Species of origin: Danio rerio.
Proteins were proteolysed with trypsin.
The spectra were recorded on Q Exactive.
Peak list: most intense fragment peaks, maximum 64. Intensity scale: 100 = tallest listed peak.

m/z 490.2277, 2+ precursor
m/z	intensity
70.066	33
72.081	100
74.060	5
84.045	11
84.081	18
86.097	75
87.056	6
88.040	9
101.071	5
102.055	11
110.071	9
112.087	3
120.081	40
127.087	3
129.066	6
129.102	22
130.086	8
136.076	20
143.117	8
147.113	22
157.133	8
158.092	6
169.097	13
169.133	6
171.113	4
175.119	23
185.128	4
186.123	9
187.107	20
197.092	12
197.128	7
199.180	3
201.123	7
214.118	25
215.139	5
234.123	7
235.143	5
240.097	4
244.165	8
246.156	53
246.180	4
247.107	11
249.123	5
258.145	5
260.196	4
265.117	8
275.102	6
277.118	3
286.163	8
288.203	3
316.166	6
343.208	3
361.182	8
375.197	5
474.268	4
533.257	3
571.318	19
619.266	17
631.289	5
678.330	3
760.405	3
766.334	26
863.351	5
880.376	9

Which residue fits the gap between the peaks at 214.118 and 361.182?
The step is 147.064; phenylalanine (F) has residue mass 147.068 and matches it.

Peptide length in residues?
8 residues.

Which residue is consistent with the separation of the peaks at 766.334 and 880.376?
Measured gap 114.042 versus residue mass 114.043: a match to asparagine (N).

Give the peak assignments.
  175.119 y1
  246.156 y2
  766.334 y6
  880.376 y7
  214.118 b2
  361.182 b3
  619.266 b5
  158.092 y1-NH3
  863.351 y7-NH3
  197.092 b2-NH3
  186.123 a2
  249.123 int(FE-CO)
  277.118 int(FE)
  72.081 V immonium
  84.045 E-H2O immonium
  87.056 N immonium
  88.040 D immonium
  102.055 E immonium
  112.087 R-NH3 immonium
  120.081 F immonium

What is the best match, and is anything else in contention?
{"VNFEEDAR": "very high, 99%"}

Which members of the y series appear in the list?
y1, y2, y6 and y7.

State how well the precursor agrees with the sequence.
Calculated m/z: 490.2276; error: +0.2 ppm.

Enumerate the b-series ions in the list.
b2, b3 and b5.